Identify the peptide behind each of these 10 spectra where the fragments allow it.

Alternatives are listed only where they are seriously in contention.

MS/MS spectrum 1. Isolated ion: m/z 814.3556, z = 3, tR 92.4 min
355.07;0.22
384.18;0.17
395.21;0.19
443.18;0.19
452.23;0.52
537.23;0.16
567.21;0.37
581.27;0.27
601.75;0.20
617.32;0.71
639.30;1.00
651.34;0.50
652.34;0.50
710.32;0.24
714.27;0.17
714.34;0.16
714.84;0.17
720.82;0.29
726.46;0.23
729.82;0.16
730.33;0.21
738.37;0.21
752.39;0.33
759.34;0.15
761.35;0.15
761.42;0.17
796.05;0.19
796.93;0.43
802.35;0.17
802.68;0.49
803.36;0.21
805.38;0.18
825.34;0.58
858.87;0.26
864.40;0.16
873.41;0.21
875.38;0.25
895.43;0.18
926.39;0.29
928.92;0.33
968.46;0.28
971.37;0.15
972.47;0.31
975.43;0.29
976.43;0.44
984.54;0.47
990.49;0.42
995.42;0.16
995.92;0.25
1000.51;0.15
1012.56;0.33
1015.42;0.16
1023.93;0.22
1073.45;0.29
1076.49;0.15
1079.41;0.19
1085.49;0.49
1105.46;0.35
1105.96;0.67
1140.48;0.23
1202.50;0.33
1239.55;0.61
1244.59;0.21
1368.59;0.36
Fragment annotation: y3 +YGR = 395.21, y4 +G = 452.23, y5 +E = 581.27, y6 +E = 710.32, y7 +D = 825.34, y8 +T = 926.39, y9 +F = 1073.45, y9^2 = 537.23, y10 +E = 1202.50, y10^2 = 601.75, y15^2 = 864.40, y16^2 +E = 928.92, y19^2 +PSE = 1085.49, b6 = 714.27, b10 = 1140.48, b11 +V = 1239.55, b12 +E = 1368.59, y19-H2O^2 = 1076.49, b5-H2O = 567.21, int. PSEE = 443.18
Match: (fo)-ENPSEEAQNLVEFTDEEGYGR
Conf.: very likely, 85%
Also possible: none close
Calculated monoisotopic mass: 2440.0303 Da
Mass error: +6.0 ppm
Order taken from the database: E1-N2, P3-E5, A7-L10, Y19-R21

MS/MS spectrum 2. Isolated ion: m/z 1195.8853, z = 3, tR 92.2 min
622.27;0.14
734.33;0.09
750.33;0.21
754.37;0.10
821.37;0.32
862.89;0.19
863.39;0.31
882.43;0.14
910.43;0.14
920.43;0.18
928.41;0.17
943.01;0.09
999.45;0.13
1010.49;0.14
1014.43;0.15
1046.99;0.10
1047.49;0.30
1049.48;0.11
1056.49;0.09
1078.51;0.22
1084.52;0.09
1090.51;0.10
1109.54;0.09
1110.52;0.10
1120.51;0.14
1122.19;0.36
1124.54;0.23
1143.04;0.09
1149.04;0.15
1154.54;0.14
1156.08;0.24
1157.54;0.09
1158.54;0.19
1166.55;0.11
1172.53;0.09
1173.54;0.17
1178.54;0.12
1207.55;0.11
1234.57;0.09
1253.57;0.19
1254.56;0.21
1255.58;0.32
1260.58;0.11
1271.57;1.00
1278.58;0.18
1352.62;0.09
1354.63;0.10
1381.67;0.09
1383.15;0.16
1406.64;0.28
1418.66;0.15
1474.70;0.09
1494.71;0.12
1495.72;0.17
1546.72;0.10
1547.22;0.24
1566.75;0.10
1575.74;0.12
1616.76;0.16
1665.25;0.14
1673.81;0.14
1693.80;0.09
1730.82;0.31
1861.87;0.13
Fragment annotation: y5 = 622.27, y6 +Q = 750.33, y7 +A = 821.37, y8 +V = 920.43, y9 +E = 1049.48, y10 +A = 1120.51, y11 +S = 1207.55, y12 +A = 1278.58, y13 +Q = 1406.64, y15 +PI = 1616.76, y16 +G = 1673.81, y17 +G = 1730.82, y18 +M = 1861.87, b9 = 754.37, b10 +Q = 882.43, b11 +Q = 1010.49, b12 +N = 1124.54, b13 +M(ox) = 1271.57, y12-H2O = 1260.58, b13-H2O = 1253.57, b16-H2O = 1575.74, b13-H2O 13C = 1254.56, b13-H2O 13C2 = 1255.58
Match: VSAPPGSSAQQNM(ox)PPQMMGGPIQASAEVAQQGTMW
Conf.: very likely, 85%
Also possible: VSAPPGSSAQQNMPPQM(ox)MGGPIQASAEVAQQGTMW - long shot, 10%
These differ only in where the modification sits.
Calculated monoisotopic mass: 3584.6156 Da
Mass error: +5.1 ppm
Order taken from the database: V1-A9, P14-M17, P21-I22, Q31-W35

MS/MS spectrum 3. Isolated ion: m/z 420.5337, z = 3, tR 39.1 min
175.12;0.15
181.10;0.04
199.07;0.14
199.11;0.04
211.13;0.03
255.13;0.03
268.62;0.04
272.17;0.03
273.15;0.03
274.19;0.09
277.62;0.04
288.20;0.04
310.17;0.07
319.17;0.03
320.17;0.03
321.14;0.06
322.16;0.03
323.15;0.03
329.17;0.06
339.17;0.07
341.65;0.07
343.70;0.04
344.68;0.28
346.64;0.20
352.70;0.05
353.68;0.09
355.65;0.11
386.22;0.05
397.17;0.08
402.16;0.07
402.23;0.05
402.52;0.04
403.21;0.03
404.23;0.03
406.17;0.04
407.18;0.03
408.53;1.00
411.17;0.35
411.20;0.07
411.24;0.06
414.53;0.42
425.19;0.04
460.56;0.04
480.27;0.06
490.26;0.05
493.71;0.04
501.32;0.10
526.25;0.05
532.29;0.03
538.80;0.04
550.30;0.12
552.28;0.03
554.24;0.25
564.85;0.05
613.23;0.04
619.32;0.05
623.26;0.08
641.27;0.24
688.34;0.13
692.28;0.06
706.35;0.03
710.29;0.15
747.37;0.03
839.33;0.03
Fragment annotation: y1 +R = 175.12, y2 +V = 274.19, y3^2 +F = 211.13, y4 +E = 550.30, y5 +S(-h2o) = 619.32, y5^2 = 310.17, y6 +S = 706.35, y6^2 = 353.68, b3 +HWT = 425.19, b4 +E = 554.24, b4^2 = 277.62, b5 +S = 641.27, b5^2 = 321.14, b6 +S(-h2o) = 710.29, b6^2 = 355.65, b7 +E = 839.33, b8^2 +F = 493.71, y3-NH3 = 404.23, y4-H2O = 532.29, y6-H2O = 688.34, y6-H2O^2 = 344.68, b3-H2O = 407.18, b4-H2O^2 = 268.62, b5-H2O = 623.26, b6-H2O = 692.28, b6-H2O^2 = 346.64, b7-H2O^2 = 411.17, a4 = 526.25, precursor-H2O^3 = 414.53, int. S(-h2o)E = 199.07
Match: HWTESS(-h2o)EFVR
Conf.: very likely, 90%
Also possible: none close
Calculated monoisotopic mass: 1258.5731 Da
Mass error: +4.9 ppm
Order taken from the database: H1-T3

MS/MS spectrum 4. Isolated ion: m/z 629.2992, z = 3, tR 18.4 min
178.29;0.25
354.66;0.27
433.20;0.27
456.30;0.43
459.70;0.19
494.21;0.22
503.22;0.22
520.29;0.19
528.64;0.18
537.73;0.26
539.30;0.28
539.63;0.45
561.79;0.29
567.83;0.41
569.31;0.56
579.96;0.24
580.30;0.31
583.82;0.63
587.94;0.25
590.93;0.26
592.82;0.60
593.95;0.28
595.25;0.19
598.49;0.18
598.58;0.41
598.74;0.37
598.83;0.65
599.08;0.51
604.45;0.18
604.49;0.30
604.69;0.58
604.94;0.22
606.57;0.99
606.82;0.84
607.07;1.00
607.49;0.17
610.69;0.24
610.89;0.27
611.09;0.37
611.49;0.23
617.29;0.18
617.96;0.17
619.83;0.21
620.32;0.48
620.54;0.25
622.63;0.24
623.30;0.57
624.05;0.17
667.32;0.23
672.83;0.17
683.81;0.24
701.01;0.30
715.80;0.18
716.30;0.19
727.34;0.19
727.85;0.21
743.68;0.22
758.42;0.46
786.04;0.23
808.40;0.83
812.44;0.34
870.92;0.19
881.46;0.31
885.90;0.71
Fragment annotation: y4 = 456.30, y9 = 812.44, y10 +S(-h2o) = 881.46, y13^2 +PGS = 561.79, y16^2 +PM(ox)S = 727.34, b4 = 433.20, b9^2 = 459.70, b10^2 +S = 503.22, b11^2 +S(-h2o) = 537.73, b16^2 = 715.80, b10-H2O^2 = 494.21, precursor-H2O^3 = 623.30, b16^2 13C = 716.30, y16^2 13C = 727.85
Match: SHHAPM(ox)SPGSS(-h2o)GGGGQPLAR
Conf.: long shot, 30%
Also possible: SHHAPM(ox)SPGS(-h2o)SGGGGQPLAR - long shot, 5%
These differ only in where the modification sits.

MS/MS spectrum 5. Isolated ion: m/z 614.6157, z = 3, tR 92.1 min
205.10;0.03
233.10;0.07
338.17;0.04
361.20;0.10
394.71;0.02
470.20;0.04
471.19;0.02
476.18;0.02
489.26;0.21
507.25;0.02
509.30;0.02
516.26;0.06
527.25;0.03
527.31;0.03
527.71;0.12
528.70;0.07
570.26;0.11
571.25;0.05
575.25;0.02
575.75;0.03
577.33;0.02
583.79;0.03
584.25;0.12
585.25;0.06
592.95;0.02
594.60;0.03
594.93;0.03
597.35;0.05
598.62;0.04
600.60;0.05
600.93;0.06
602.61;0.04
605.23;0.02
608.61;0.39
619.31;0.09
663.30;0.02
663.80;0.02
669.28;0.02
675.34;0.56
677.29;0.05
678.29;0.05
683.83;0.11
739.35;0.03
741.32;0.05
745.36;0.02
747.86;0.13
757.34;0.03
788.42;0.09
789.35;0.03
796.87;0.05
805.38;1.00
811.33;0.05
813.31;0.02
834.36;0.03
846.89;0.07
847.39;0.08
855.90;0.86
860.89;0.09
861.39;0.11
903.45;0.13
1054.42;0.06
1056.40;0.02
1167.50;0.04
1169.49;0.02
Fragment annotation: none
Match: unassigned

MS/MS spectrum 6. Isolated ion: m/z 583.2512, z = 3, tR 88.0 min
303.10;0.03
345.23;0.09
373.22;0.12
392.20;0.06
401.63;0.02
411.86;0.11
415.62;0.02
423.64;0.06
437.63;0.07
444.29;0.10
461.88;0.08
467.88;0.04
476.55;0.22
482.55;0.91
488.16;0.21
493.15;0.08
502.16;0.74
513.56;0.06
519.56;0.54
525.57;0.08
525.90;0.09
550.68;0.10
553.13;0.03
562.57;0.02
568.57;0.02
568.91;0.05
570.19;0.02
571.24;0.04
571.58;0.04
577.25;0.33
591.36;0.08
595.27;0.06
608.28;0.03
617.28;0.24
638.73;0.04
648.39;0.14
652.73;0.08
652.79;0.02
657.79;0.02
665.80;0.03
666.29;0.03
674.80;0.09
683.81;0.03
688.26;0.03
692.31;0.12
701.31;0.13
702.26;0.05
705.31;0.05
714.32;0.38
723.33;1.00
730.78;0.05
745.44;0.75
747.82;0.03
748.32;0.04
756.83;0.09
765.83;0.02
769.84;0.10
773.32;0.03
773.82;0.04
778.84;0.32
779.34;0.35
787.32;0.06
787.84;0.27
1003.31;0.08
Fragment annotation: y3 +GIR = 345.23, y4 +V = 444.29, y5 +F = 591.36, y6 +G = 648.39, y7 +P = 745.44, y7^2 = 373.22, b8 = 1003.31, precursor-H2O^3 = 577.25
Match: MEPDGTY(ph)EPGFVGIR
Conf.: long shot, 30%
Also possible: MEPDGT(ph)YEPGFVGIR - long shot, 25%
These differ only in where the modification sits.

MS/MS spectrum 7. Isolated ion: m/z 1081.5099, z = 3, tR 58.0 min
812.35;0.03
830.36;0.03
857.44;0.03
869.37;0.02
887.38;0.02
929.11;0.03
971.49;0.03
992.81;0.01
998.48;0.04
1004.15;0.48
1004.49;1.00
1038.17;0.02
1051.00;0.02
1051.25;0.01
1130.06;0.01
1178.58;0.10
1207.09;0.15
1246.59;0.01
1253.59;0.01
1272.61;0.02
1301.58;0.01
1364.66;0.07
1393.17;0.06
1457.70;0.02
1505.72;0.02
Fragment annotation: y12 = 1246.59, y16^2 = 857.44, y19^2 +GGN = 971.49, y22^2 +PGY = 1130.06, y23^2 +P = 1178.58, y24^2 +G = 1207.09, y25^2 +M = 1272.61, y27^2 +PS = 1364.66, y28^2 +G = 1393.17, y30^2 +PQ = 1505.72, y30^3 = 1004.15, b8 = 830.36, b9 +G = 887.38, b13 = 1301.58, b8-H2O = 812.35, b9-H2O = 869.37, y30^3 13C = 1004.49
Match: MTPQGPSMGPPGYGGNPSVR(me2)PGLAQSGMDQSR
Conf.: long shot, 35%
Also possible: none close

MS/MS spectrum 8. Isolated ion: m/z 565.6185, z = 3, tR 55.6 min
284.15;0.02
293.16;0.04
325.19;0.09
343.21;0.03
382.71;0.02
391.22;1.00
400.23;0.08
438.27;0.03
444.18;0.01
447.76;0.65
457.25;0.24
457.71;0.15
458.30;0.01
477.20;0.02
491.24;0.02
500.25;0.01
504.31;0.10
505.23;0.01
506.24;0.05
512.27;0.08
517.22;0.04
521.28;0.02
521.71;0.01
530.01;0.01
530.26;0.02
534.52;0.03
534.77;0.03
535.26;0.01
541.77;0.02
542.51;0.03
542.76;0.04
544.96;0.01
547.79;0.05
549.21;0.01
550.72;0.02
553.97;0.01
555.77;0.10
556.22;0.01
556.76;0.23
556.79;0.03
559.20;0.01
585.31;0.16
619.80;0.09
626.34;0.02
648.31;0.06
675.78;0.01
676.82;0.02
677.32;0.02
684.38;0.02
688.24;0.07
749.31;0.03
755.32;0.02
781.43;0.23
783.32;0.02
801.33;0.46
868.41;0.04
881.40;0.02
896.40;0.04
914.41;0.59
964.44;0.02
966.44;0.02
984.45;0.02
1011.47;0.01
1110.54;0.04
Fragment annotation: y3 +PAR = 343.21, y4 +G = 400.23, y5 +G = 457.25, y6 +Q = 585.31, y6^2 = 293.16, y7 +V = 684.38, y8 +P = 781.43, y8^2 = 391.22, y9^2 +L = 447.76, y10^2 +L = 504.31, y12^2 +DE = 626.34, b4 = 444.18, b5 +D = 559.20, b6 +E = 688.24, b7 +L = 801.33, b8 +L = 914.41, b9 +P = 1011.47, b10 +V = 1110.54, y8-NH3^2 = 382.71, b7-H2O = 783.32, b8-H2O = 896.40, int. PVQ = 325.19, int. LPVQ = 438.27
Match: (fo)-ASEQDELLPVQGGPAR
Conf.: long shot, 35%
Also possible: AS(fo)EQDELLPVQGGPAR - long shot, 25%
These differ only in where the modification sits.

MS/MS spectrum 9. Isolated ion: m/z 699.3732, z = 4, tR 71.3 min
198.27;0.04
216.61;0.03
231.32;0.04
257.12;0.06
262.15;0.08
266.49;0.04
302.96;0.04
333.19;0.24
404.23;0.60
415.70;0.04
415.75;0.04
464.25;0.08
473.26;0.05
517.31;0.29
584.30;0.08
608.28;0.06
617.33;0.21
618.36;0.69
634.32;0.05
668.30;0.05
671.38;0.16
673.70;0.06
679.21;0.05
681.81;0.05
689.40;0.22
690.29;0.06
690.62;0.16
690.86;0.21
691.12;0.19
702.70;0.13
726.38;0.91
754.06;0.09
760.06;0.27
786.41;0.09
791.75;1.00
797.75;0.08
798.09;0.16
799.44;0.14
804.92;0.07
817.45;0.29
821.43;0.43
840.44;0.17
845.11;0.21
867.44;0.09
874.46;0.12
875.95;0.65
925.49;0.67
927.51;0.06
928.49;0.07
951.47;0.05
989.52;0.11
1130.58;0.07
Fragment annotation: y2 +SR = 262.15, y3 +A = 333.19, y4 +A = 404.23, y5 +I = 517.31, y6 +T = 618.36, y7 +A = 689.40, y8 +Q = 817.45, y9^2 +Q = 473.26, b14^2 = 804.92, b15^2 +A = 840.44, b16^2 +A = 875.95, b17^2 +V = 925.49, b18^2 +Q = 989.52, y7-H2O = 671.38, y8-H2O = 799.44, y9-H2O = 927.51, y9-NH3 = 928.49, y9-H2O^2 = 464.25, b16-NH3^2 = 867.44, b21-H2O^2 = 1130.58, int. QQ = 257.12
Match: M(ox)LQQQLSNAQLHSLAAVQQATIAASR
Conf.: likely, 80%
Also possible: MLQQQLSNAQLH(ox)SLAAVQQATIAASR - long shot, 5%
These differ only in where the modification sits.

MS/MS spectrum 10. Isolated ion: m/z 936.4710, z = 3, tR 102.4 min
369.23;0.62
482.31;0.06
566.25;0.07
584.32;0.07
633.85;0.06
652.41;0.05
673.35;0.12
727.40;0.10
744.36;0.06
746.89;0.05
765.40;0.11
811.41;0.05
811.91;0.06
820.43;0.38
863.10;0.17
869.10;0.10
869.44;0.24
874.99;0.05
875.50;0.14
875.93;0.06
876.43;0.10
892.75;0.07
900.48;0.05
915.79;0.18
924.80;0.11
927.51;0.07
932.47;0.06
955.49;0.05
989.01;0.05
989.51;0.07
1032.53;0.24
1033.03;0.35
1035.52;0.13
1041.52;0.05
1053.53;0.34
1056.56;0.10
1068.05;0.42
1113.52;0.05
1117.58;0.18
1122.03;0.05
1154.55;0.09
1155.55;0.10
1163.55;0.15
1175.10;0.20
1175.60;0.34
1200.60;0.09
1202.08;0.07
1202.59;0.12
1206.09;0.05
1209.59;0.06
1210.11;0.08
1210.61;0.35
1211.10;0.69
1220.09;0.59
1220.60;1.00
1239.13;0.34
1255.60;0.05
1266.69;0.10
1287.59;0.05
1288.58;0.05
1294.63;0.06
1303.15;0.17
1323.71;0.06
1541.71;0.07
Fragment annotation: y3 +PPR = 369.23, y4 +I = 482.31, y6 +NM = 727.40, y8 +SI = 927.51, y9 +E = 1056.56, y11 +PI = 1266.69, y11^2 = 633.85, y12 +G = 1323.71, y14^2 +E(na)F = 811.41, y15^2 +E = 875.93, y16^2 +L = 932.47, y17^2 +L = 989.01, y18^2 +S = 1032.53, y19^2 +A = 1068.05, y20^2 +V = 1117.58, y21^2 +D = 1175.10, y22^2 +Q = 1239.13, y23^2 +Q = 1303.15, y23^3 = 869.10, b7 = 744.36, b14 = 1541.71, y14^2 13C = 811.91, y23^3 13C = 869.44, y15^2 13C = 876.43, y17^2 13C = 989.51, y18^2 13C = 1033.03, y21^2 13C = 1175.60
Match: TTQQDVASLLEEFGPIESINMIPPR plus a sodium ion in place of a proton (+21.982 Da), site not determined
Conf.: very likely, 90%
Also possible: none close

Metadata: Organism(s): Mus musculus. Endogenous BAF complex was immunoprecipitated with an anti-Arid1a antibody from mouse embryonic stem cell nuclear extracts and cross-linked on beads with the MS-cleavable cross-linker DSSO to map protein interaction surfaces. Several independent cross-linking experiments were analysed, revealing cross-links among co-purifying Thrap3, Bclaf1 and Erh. Experimental condition: strain: mouse embryonic stem cells; material: nuclear extract; treatment: DSSO cross-linking; extract: anti-ARID1A immunoprecipitation, high-pH reversed-phase fractionated. Digestion enzyme: trypsin. Run on Orbitrap Fusion Lumos, fragmented with CID.